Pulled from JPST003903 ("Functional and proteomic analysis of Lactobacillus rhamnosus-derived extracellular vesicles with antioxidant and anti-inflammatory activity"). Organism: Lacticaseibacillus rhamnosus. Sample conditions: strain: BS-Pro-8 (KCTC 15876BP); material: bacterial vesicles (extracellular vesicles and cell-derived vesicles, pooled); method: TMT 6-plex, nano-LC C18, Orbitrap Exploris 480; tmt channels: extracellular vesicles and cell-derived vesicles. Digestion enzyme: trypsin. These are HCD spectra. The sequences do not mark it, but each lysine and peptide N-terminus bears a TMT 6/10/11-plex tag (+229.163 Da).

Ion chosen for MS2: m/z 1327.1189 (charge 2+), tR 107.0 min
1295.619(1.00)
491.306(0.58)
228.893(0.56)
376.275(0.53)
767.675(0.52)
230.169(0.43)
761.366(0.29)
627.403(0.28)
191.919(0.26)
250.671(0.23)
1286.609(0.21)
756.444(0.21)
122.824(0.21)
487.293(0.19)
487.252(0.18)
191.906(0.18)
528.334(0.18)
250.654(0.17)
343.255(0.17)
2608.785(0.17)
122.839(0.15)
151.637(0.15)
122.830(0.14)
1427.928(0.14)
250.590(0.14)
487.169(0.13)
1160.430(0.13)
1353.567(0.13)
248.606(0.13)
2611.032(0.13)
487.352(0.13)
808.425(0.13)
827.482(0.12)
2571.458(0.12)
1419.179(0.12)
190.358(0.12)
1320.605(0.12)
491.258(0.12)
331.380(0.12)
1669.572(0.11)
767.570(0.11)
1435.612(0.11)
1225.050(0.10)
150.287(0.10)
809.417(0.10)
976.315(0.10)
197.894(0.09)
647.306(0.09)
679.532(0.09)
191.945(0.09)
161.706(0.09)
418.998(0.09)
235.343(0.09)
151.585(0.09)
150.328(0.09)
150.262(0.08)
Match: LGQVEAM(ox)EDDDYSFSTEDK [very strong]
PTMs: oxidation on M7 | Molecular formula: C107[13C]8H175N23[15N]2O44S | Calculated monoisotopic mass: 2652.2155 Da | Precursor mass error: +2.9 ppm | Matched intensity: 26% | Bonds covered: 9 of 18 | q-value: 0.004 | Precursor neutral mass: 2652.223 Da | Order not shown by the fragments: G2-Q3, M7-D10, D11-F14, S15-E17
Labelled peaks: y1 (376.275); y2 (491.306); y5 (808.425); y9 (1320.605); b1 (343.255); b3 (528.334); b4 (627.403); b5 (756.444); b6 (827.482); tag ion (230.169)